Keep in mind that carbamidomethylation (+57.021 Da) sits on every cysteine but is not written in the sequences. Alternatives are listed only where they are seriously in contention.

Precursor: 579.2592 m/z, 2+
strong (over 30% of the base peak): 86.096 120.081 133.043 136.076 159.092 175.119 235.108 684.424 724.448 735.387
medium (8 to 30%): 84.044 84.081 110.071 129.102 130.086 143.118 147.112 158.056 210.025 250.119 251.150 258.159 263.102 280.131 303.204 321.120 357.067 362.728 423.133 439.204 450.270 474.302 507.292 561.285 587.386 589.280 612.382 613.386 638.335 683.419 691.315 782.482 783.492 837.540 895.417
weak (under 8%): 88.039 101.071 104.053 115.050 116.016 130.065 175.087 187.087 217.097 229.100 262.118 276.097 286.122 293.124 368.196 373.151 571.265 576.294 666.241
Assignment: DFCPMGFGVK (0.99)
Mods: only the fixed ones
Formula: C52H76N12O14S2
Precursor error: -0.6 ppm
Cleavages seen: 7 of 9
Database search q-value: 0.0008
Protein match: Biglycan (BGN, P21810)
Taxon: Homo sapiens
Measured neutral mass: 1156.504 Da
Termini: one end was not made by the enzyme
Stretches of unproven order: D1-F2, G8-V9
Matched peaks: 84.081 imm. K-NH3 | 88.039 a(1) | 104.053 imm. M | 120.081 imm. F | 129.102 y(1)-H2O | 130.086 y(1)-NH3 | 133.043 imm. C(cam) | 147.112 y(1) | 235.108 a(2) | 262.118 internal GFG | 263.102 b(2) | 286.122 internal PMG | 303.204 y(3) | 368.196 y(7)++ | 423.133 b(3) | 450.270 y(4) | 507.292 y(5) | 589.280 internal PMGFGV | 638.335 y(6) | 735.387 y(7) | 895.417 y(8)

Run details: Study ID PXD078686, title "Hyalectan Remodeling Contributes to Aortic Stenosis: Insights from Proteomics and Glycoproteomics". The sample was obtained from Homo sapiens. Sample details: material: aortic valve leaflet; extract: 4 M guanidine hydrochloride extract (core matrisome), deglycosylated. Enzyme: trypsin. The fragmentation method was HCD, and the measurements were made on Q Exactive HF.